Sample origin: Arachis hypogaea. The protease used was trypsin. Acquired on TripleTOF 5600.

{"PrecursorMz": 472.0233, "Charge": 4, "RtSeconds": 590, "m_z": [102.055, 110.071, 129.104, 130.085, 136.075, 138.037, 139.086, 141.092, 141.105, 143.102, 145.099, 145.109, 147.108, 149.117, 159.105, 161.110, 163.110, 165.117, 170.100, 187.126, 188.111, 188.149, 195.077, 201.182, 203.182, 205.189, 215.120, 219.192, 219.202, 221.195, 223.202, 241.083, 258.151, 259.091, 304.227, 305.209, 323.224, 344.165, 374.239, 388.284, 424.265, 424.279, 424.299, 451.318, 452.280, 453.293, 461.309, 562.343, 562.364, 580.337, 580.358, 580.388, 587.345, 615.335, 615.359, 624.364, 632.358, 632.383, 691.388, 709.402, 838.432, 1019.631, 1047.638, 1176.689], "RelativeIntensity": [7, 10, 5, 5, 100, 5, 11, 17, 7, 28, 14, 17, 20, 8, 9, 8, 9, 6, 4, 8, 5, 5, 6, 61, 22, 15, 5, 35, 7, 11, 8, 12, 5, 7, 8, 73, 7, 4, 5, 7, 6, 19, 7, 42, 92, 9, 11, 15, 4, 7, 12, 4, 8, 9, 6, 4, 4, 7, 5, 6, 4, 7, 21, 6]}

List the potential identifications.
1. (+304.21)-FYK(+304.21)EEEK(+304.21) | confident, 99%

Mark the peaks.
451.318 = y1 +K(+304.21) | 580.358 = y2 +E | 709.402 = y3 +E | 838.432 = y4 +E | 452.280 = b1 +(+304.21)-F | 615.335 = b2 +Y | 1047.638 = b3 +K(+304.21) | 1176.689 = b4 +E | 562.343 = y2-18 | 691.388 = y3-18 | 580.337 = b4-17^2 | 424.279 = a1 | 587.345 = a2 | 1019.631 = a3 | 102.055 = E immonium | 136.075 = Y immonium | 305.209 = whole tag

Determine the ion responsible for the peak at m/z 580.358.
m/z 580.358 is labelled y2, which refers to the last 2 residues (EK), charge 1+.

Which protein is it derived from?
Phosphoglycerate kinase (Ahy_B08g090730, A0A444Y0K3), residues 205 to 211; the same sequence is also encoded elsewhere (other genes: 3).

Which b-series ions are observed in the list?
b1, b2, b3 and b4.

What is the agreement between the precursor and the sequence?
We calculate m/z 472.0263, so the error is -6.4 ppm.